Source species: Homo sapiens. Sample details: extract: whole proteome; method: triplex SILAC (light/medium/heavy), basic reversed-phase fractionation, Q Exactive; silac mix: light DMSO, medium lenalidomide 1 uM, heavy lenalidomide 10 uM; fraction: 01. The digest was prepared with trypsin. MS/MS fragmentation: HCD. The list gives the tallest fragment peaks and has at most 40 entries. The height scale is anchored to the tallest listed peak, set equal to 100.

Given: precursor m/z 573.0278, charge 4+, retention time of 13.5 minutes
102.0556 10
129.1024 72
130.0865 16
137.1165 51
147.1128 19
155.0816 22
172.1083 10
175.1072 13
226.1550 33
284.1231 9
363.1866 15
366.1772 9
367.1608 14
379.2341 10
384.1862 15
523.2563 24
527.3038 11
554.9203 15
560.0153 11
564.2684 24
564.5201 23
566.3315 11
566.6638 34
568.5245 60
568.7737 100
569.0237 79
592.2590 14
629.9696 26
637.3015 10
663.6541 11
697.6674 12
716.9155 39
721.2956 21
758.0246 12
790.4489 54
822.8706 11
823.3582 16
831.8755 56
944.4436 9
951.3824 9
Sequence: QATTPKPDKEKNTEENDSEK
Posterior probability: 0.90
Chemical formula: C93H153N27O40; Theoretical neutral mass: 2288.0768 Da; Precursor mass error: +2.3 ppm; Explained intensity: 65%; Bond coverage: 9 of 19; Protein: Biorientation of chromosomes in cell division protein 1-like 1 (BOD1L1, Q8NFC6); Location: 935-954; Residues the ladder does not order: Q1-A2, P5-K6, P7-N12, T13-E14, N16-D17, S18-E19
What each peak is:
102.0556 10 imm. E
129.1024 72 y1-H2O
130.0865 16 y1-NH3
137.1165 51 ?
147.1128 19 y1
155.0816 22 ?
172.1083 10 a2
175.1072 13 ?
226.1550 33 internal-PK
284.1231 9 b3-NH3
363.1866 15 y3
366.1772 9 ?
367.1608 14 ?
379.2341 10 ?
384.1862 15 b4-H2O
523.2563 24 y18(4+)
527.3038 11 ?
554.9203 15 y14(3+)
560.0153 11 ?
564.2684 24 ?
564.5201 23 ?
566.3315 11 internal-PKPDK
566.6638 34 ?
568.5245 60 parent-H2O(4+)
568.7737 100 parent-NH3(4+)
569.0237 79 parent-NH3(4+) M+1
592.2590 14 y5
629.9696 26 y16(3+)
637.3015 10 ?
663.6541 11 y17(3+)
697.6674 12 ?
716.9155 39 ?
721.2956 21 y6
758.0246 12 ?
790.4489 54 ?
822.8706 11 y14-H2O(2+)
823.3582 16 y14-NH3(2+)
831.8755 56 y14(2+)
944.4436 9 y16(2+)
951.3824 9 y8